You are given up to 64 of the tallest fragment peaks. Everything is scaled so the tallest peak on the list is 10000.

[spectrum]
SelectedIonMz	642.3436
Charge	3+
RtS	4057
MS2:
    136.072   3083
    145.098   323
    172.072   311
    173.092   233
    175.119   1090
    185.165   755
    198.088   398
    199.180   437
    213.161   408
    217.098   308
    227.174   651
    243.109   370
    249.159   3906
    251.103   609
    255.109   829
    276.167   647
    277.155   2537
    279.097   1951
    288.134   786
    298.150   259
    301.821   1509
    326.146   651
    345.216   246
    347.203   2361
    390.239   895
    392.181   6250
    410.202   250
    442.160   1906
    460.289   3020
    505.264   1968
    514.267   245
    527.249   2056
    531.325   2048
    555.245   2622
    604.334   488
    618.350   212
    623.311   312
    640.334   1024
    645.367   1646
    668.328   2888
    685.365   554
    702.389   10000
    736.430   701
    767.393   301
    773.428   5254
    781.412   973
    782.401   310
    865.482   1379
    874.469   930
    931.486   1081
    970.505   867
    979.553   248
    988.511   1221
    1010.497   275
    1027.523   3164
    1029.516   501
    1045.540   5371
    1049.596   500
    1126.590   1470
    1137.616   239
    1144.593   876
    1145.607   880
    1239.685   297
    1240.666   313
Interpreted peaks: y1 +R = 175.12, y2 +T = 276.17, y3 +A = 347.20, y4 +L = 460.29, y5 +A = 531.33, y6 +N = 645.37, y7 +G = 702.39, y8 +A = 773.43, y9 +T = 874.47, y10 +G = 931.49, y11 +G = 988.51, y12 +G = 1045.54, b2 +IY = 277.16, b3 +D = 392.18, b4 +Y = 555.25, b5 +I = 668.33, b6 +I = 781.41, y7-17 = 685.37, y11-18 = 970.51, y12-18 = 1027.52, y12-18^2+ = 514.27, y13-18 = 1126.59, y14-18 = 1239.69, y14-17 = 1240.67, a2 = 249.16, a4 = 527.25, a5 = 640.33, TA-28 internal = 145.10, GN internal = 172.07, TA internal = 173.09, IV-28 internal = 185.17, II-28 internal = 199.18, IV internal = 213.16, II internal = 227.17, AGN internal = 243.11, YD-28 internal = 251.10, YD internal = 279.10, YII internal = 390.24, YDY internal = 442.16, DYII internal = 505.26
Suggested sequence: IYDYIIVGGGTAGNALATR
Probability: 99%
Not ruled out: none
Formula: C86H137N23O27
Theoretical neutral mass: 1924.0054 Da
Cleavages seen: 17 of 18
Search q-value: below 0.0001
Taxon: Sordaria macrospora
Neutral mass: 1924.009 Da
Residues the ladder does not order: I1-Y2

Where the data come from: Source species: Sordaria macrospora. The sample: strain: R19027 (wild type); genotype: wild type; genome: PRJNA391581; material: mycelium; time: 7 days; medium: BMM liquid medium; method: trypsin digestion, pH 8. The enzyme used for digestion was trypsin.